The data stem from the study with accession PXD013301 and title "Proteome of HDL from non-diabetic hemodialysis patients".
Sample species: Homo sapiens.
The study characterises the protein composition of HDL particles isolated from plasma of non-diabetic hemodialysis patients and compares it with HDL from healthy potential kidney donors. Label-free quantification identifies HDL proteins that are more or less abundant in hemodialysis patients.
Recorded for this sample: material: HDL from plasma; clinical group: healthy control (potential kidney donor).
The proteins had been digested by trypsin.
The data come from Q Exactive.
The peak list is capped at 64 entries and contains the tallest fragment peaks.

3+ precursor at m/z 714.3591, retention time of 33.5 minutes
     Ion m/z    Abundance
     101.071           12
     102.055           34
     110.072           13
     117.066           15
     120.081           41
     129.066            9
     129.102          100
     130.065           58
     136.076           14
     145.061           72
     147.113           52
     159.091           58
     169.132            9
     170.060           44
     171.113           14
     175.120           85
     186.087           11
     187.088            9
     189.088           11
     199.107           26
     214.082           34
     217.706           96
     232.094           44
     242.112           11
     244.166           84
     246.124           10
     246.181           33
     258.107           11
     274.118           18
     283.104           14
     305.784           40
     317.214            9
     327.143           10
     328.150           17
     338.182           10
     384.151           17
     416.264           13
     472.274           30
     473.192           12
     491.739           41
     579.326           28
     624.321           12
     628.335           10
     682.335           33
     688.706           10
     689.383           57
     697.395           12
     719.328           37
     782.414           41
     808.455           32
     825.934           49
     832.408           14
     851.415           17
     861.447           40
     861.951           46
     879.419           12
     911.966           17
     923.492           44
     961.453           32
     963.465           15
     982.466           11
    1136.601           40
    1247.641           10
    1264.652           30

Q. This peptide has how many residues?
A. 19 residues in total.

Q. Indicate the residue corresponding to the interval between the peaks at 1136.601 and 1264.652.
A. That is a gap of 128.051, so it matches glutamine (Q) (residue mass 128.059).

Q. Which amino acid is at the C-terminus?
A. Arginine, written R.

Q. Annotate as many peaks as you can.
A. Imm-Q = 101.071, a2+ = 117.066, Imm-Y = 136.076, b2+ = 145.061, Imm-W = 159.091, y1+ = 175.120, b3-H2O+ = 214.082, b3+ = 232.094, y3+ = 416.264, b6-H2O+ = 473.192, y4+ = 579.326, y10-NH3++ = 624.321, y11++ = 689.383, y12++ = 782.414, y6+ = 808.455, y13++ = 825.934, y14++ = 861.447, y14++ isotope = 861.951, y15++ = 911.966, y7+ = 923.492, y9+ = 1136.601, y10-NH3+ = 1247.641, y10+ = 1264.652

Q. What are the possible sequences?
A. SGSSTASWIQNVDTKYQIR 99%

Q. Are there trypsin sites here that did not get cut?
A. missed=1; after K15.

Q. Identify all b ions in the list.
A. b2 and b3.

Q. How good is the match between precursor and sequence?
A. The deviation from the calculated m/z of 714.3589 is +0.3 ppm.